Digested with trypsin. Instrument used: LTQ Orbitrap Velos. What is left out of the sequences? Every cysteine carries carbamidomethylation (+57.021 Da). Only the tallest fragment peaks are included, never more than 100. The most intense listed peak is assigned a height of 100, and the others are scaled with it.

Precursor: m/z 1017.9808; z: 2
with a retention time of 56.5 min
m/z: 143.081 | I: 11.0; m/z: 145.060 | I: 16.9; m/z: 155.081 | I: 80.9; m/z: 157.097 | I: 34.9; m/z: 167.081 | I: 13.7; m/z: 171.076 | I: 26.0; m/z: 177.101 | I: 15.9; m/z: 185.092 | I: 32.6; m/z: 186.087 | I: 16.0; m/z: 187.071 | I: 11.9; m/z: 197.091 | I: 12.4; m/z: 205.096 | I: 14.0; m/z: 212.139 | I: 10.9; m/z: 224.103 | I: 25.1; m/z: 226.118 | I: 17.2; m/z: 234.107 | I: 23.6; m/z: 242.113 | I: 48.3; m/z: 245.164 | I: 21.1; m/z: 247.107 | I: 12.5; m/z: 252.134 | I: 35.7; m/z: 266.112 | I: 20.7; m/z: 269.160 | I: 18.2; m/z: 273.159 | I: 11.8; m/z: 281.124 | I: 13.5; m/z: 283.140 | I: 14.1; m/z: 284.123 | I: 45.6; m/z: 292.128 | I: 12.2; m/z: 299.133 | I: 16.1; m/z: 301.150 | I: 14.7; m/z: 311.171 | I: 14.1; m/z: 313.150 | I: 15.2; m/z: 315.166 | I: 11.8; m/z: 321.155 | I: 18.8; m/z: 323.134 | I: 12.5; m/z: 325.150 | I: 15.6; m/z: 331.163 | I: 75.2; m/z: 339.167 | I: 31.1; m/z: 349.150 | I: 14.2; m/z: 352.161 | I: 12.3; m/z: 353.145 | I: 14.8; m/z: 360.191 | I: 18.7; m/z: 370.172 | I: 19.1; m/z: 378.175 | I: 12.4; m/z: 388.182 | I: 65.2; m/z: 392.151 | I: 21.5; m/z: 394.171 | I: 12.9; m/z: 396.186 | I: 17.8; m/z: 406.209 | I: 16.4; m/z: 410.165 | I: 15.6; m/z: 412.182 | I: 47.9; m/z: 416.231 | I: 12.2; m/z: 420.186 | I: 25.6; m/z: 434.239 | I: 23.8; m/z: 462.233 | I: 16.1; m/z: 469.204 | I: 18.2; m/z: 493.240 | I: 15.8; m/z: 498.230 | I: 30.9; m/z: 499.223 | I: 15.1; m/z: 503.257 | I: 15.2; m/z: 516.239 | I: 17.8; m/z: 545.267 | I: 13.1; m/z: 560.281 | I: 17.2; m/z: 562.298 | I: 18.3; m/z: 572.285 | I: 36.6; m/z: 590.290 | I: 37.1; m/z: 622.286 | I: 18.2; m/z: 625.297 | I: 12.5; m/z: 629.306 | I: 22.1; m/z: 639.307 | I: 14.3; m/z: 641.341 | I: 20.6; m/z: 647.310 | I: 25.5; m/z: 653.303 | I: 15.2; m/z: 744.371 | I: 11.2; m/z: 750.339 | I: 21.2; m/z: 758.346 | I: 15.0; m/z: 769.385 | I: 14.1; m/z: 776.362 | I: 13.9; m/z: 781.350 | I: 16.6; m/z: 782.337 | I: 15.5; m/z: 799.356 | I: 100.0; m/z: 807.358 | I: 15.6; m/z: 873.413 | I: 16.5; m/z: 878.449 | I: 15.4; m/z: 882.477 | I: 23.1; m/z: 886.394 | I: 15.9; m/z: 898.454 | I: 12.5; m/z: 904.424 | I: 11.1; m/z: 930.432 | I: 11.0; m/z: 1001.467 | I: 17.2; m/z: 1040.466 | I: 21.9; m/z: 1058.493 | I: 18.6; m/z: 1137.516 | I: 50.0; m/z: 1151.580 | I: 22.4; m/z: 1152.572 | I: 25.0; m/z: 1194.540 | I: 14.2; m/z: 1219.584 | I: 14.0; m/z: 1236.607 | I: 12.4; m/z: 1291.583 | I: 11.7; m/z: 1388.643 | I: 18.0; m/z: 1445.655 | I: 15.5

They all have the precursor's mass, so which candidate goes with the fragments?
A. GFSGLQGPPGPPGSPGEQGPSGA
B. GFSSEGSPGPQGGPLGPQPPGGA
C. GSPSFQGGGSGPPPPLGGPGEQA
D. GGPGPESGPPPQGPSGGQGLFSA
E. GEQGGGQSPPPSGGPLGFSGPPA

Candidate A. b and y ion matches: 21 for A, 3 for B, 2 for C, 2 for D and 1 for E.

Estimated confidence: very strong
Matched peaks: 234.107 y3 +SGA | 331.163 y4 +P | 388.182 y5 +G | 516.239 y6 +Q | 799.356 y9 +PGE | 886.394 y10 +S | 1040.466 y12 +PG | 1137.516 y13 +P | 1194.540 y14 +G | 1291.583 y15 +P | 1388.643 y16 +P | 1445.655 y17 +G | 205.096 b2 +GF | 292.128 b3 +S | 349.150 b4 +G | 462.233 b5 +L | 590.290 b6 +Q | 647.310 b7 +G | 744.371 b8 +P | 898.454 b10 +PG | 1236.607 b14 | 313.150 y4-H2O | 370.172 y5-H2O | 498.230 y6-H2O | 499.223 y6-NH3 | 781.350 y9-H2O | 782.337 y9-NH3 | 572.285 b6-H2O | 629.306 b7-H2O | 1219.584 b14-NH3 | 177.101 a2 | 321.155 a4 | 434.239 a5 | 562.298 a6 | 224.103 int(PGS-H2O) | 242.113 int(PGS) | 252.134 int(GPP) | 266.112 int(PGE-H2O) | 283.140 int(QGP) | 284.123 int(PGE) | 299.133 int(GSPG) | 339.167 int(PPGS) | 396.186 int(PGSPG) | 406.209 int(PGPPG) | 412.182 int(PGEQ) | 469.204 int(PGEQG) | 493.240 int(PGPPGS) | 503.257 int(PPGPPG)